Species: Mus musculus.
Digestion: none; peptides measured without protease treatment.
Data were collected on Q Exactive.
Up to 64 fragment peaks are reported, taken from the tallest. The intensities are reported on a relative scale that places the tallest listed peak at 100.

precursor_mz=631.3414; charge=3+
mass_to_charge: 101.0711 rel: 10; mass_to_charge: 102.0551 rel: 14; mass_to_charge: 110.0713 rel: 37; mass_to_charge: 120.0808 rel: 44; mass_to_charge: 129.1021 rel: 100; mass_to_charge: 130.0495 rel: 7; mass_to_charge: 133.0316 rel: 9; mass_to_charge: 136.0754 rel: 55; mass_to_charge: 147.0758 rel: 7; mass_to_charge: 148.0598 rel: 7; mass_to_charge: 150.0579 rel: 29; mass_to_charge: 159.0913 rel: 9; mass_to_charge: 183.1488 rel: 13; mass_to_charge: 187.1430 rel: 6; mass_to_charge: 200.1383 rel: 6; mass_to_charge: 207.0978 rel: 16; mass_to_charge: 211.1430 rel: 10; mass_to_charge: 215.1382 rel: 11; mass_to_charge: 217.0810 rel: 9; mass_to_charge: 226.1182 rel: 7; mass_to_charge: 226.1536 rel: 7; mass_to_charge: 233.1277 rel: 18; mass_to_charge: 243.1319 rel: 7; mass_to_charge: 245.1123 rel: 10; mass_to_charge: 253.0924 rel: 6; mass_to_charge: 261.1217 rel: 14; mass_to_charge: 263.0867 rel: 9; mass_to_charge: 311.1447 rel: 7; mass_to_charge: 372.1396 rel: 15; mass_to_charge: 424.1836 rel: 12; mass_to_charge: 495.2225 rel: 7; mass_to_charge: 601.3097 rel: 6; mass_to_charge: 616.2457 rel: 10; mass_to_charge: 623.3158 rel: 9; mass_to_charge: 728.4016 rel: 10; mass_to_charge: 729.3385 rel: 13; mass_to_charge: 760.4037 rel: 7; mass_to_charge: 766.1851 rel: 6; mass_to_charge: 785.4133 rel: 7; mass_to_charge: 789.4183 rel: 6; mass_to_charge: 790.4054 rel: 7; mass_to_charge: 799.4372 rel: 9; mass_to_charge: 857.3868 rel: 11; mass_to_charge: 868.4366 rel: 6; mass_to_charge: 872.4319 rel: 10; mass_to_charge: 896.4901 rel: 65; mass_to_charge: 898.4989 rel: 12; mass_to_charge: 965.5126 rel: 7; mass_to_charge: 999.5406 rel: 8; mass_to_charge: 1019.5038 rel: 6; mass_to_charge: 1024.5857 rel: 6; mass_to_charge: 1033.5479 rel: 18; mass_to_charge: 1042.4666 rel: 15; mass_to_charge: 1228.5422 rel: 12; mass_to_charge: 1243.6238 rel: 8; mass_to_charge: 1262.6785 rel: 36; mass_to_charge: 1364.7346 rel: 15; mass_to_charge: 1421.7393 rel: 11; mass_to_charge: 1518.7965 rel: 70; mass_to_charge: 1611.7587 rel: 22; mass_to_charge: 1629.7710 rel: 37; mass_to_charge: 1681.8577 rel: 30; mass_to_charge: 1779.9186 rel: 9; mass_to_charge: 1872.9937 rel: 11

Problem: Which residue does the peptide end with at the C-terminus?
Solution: Glutamine (Q).

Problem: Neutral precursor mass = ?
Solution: A neutral mass of 1891.002 Da follows from (m/z − 1.00728) × 3.

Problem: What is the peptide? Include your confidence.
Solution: LPYPYYAKPAAVRSPAQ
P(correct): 0.99
Alternatives: none

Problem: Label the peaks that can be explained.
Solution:
- y14, 1518.7965
- y9, 896.4901
- imm. Y, 136.0754
- y15, 1681.8577
- a2, 183.1488
- int YPY, 424.1836
- y13, 1421.7393
- imm. Q, 101.0711
- b2, 211.1430
- y7, 728.4016
- y8, 799.4372
- int PYYAK, 623.3158
- y1, 147.0758
- int PYYA, 495.2225
- y1-NH3, 130.0495
- b14++, 789.4183
- y10, 1024.5857

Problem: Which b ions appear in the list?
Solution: b2 and b14.

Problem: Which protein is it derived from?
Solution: Kappa-casein (CSN3, P02668, Bos taurus), residues 77 to 93.